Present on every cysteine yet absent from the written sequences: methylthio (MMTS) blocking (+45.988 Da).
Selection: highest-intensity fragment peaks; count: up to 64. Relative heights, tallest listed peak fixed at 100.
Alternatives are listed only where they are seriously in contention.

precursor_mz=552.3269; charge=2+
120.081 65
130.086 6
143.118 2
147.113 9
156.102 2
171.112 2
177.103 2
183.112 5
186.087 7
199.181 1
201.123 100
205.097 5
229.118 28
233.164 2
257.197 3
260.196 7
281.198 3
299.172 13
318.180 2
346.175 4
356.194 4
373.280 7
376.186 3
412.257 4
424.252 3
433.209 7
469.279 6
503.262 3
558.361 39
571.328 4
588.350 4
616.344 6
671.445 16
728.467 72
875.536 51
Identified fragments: {"201.123": "a(2)", "728.467": "y(7)", "120.081": "F immonium", "875.536": "y(8)", "558.361": "y(5)", "229.118": "b(2)", "671.445": "y(6)", "299.172": "IGQ internal", "147.113": "y(1)", "373.280": "y(3)", "260.196": "y(2)", "433.209": "b(4)", "186.087": "GQ internal", "130.086": "y(1)-NH3", "205.097": "FG internal", "412.257": "IGQL internal", "356.194": "GIGQ internal", "376.186": "b(3)", "171.112": "GI internal", "318.180": "LFG internal", "177.103": "FG-CO internal", "143.118": "GI-CO internal"}
Best match: DLFGIGQLIK
Certainty: firm
Mods: none | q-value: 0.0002 | Order taken from the database: D1-L2, G6-Q7

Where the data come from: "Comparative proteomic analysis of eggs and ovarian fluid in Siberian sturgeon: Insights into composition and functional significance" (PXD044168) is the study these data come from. Sample species: Acipenser baerii. The peptides come from proteins digested with trypsin. Source instrument: Orbitrap Exploris 480.